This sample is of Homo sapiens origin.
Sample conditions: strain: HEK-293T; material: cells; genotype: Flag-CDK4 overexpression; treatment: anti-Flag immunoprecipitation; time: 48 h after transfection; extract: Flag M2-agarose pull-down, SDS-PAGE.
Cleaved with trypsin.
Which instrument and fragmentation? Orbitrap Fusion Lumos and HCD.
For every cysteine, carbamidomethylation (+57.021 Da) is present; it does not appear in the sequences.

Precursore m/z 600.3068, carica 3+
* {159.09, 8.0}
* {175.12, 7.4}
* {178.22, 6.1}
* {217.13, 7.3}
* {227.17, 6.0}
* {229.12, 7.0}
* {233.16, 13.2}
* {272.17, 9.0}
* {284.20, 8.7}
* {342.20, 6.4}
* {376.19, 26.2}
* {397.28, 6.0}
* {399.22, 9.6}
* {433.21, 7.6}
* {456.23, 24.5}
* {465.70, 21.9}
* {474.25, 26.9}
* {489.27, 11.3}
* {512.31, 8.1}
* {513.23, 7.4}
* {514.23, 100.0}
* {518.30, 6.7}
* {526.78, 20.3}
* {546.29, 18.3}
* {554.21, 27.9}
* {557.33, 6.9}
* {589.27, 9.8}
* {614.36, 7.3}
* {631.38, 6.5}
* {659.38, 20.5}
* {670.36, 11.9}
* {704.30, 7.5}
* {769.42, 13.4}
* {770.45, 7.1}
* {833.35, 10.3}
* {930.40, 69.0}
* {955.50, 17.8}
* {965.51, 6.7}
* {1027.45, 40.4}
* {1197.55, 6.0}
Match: IFDLIGLPPEDDW[+15.9949]PR, 75%
Explained peaks:
y_1: 175.12
y_2: 272.17
y_3: 474.25
y_4: 589.27
y_5: 704.30
y_6: 833.35
y_7: 930.40
y_7 2+: 465.70
y_8: 1027.45
y_8 2+: 514.23
y_10: 1197.55
b_3: 376.19
b_4: 489.27
b_6: 659.38
y_3-H2O: 456.23
a_2: 233.16
a_6: 631.38
int(LI): 227.17
int(DL): 229.12
int(LIG): 284.20
int(DLI): 342.20
int(LIGL): 397.28
int(DLIG): 399.22
int(PPEDD): 554.21
immonium W: 159.09